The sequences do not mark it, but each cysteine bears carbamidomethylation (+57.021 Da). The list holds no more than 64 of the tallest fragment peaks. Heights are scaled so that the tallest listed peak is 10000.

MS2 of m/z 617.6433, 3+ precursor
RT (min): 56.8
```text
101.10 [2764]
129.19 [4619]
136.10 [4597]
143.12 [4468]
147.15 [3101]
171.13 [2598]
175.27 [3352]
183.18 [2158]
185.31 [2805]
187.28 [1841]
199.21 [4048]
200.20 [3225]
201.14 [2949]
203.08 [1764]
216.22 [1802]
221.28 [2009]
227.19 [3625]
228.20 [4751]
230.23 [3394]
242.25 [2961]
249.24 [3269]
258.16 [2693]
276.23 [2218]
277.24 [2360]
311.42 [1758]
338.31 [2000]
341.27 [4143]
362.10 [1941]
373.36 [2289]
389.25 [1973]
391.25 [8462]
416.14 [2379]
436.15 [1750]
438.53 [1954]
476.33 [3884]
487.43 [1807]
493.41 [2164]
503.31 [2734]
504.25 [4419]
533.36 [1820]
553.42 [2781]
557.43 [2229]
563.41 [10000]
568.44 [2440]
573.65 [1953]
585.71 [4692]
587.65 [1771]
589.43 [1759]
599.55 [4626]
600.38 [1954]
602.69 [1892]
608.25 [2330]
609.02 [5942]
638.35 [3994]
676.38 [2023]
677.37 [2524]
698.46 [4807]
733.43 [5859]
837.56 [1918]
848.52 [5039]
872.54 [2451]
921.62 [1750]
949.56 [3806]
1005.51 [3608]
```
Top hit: ISQSTQEQTDGLSSLTR [firm]
Mods: none
Elemental formula: C74H127N23O32
Precursor mass error: +3.4 ppm
Intensity explained: 21%
Backbone bonds with an ion: 9 of 16
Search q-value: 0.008
Order not shown by the fragments: I1-Q8
Interpreted peaks:
- y(1), 175.27
- b(2)-H2O, 183.18
- y(2), 276.23
- y(3), 389.25
- y(4), 476.33
- b(9)-H2O++, 493.41
- y(5), 563.41
- y(6), 676.38
- y(7), 733.43
- y(8), 848.52
- y(9), 949.56

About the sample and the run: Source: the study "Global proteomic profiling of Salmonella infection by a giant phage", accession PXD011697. Sample origin: Salmonella phage SPN3US. Recorded for this sample: material: cells; medium: M9CA medium with glucose. Enzyme used for proteolysis: trypsin. The measurements were made on Orbitrap Fusion Lumos. Fragment masses are of low resolution, good to about 0.5 m/z.